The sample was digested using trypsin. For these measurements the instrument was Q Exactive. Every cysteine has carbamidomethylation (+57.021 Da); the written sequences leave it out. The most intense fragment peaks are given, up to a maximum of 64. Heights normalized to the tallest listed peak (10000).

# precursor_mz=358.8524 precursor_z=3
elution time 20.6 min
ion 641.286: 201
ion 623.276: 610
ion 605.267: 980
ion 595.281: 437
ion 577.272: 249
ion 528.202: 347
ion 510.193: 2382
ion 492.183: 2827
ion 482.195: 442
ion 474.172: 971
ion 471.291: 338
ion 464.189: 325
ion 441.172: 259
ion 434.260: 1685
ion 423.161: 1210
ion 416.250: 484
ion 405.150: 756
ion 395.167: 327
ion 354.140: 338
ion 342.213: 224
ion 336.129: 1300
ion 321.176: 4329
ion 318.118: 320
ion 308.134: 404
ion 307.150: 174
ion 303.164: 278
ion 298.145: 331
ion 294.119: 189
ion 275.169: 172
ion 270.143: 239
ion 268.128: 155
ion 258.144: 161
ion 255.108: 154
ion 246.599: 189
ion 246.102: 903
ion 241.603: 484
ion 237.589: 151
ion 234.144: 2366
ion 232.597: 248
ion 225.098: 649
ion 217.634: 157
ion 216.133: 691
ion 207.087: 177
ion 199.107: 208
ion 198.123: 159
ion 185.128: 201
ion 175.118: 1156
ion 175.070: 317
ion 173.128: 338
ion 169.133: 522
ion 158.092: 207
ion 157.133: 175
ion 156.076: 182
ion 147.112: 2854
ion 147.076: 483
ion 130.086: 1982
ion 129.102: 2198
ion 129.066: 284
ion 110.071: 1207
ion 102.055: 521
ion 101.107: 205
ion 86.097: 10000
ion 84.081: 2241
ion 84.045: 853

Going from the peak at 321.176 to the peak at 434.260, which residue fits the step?
Here the gap is 113.084, a match for leucine or isoleucine (L/I) with its residue mass of 113.084.

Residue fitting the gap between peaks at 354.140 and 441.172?
Spacing 87.032 -> serine (S), residue mass 87.032.

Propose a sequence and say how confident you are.
1) ESHSSLLSSK, firm

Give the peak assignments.
m/z 147.112: y1+
m/z 234.144: y2+
m/z 321.176: y3+
m/z 434.260: y4+
m/z 217.634: y4++
m/z 354.140: b3+
m/z 441.172: b4+
m/z 528.202: b5+
m/z 641.286: b6+
m/z 129.102: y1-H2O+
m/z 130.086: y1-NH3+
m/z 216.133: y2-H2O+
m/z 303.164: y3-H2O+
m/z 416.250: y4-H2O+
m/z 336.129: b3-H2O+
m/z 423.161: b4-H2O+
m/z 510.193: b5-H2O+
m/z 623.276: b6-H2O+
m/z 102.055: a1+
m/z 147.076: int. SS-CO
m/z 175.070: int. SS
m/z 207.087: int. SH-H2O
m/z 225.098: int. SH
m/z 84.045: E-H2O immonium
m/z 84.081: K-NH3 immonium
m/z 86.097: L/I immonium
m/z 101.107: K immonium
m/z 110.071: H immonium

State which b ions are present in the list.
b3, b4, b5 and b6.